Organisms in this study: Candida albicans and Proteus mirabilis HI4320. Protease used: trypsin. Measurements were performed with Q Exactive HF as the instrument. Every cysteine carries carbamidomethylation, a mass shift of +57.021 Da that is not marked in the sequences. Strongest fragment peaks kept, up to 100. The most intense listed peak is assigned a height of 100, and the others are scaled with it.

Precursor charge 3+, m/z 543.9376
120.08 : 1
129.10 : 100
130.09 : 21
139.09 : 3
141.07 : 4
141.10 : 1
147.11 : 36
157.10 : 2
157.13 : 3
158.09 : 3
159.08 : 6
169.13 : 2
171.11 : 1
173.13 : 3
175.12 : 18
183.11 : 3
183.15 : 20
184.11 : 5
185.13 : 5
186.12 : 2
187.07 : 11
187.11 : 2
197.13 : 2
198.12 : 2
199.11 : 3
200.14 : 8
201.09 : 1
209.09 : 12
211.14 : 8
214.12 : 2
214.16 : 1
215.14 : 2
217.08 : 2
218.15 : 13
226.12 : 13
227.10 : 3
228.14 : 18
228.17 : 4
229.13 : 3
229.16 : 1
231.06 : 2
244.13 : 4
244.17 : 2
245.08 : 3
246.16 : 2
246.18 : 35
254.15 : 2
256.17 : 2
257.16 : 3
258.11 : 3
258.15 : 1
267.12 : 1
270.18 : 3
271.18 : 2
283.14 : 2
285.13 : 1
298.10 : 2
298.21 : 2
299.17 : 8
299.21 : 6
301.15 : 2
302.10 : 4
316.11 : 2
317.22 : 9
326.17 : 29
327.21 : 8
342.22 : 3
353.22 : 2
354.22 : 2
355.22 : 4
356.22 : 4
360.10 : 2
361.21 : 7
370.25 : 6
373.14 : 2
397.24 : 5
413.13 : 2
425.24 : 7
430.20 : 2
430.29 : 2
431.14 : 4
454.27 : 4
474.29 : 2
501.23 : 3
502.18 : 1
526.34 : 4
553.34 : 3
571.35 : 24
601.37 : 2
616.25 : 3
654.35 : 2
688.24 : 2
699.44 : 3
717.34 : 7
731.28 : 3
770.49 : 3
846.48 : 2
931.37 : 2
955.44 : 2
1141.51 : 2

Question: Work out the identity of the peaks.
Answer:
| m/z | ion |
|---|---|
| 147.11 | y1 |
| 246.18 | y2 |
| 361.21 | y3 |
| 474.29 | y4 |
| 571.35 | y5 |
| 699.44 | y6 |
| 770.49 | y7 |
| 244.13 | b2 |
| 301.15 | b3 |
| 430.20 | b4 |
| 501.23 | b5 |
| 616.25 | b6 |
| 731.28 | b7 |
| 931.37 | b9 |
| 129.10 | y1-H2O |
| 130.09 | y1-NH3 |
| 228.17 | y2-H2O |
| 229.16 | y2-NH3 |
| 553.34 | y5-H2O |
| 226.12 | b2-H2O |
| 227.10 | b2-NH3 |
| 283.14 | b3-H2O |
| 258.11 | internal-GEA |
| 302.10 | internal-ADD |
| 326.17 | internal-PID |
| 360.10 | internal-DDE |
| 373.14 | internal-GEAD |
| 425.24 | internal-PIDV |
| 431.14 | internal-EADD |
| 454.27 | internal-KPID |

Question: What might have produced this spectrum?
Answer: DKGEADDEAKPIDVK (near certain, 99%)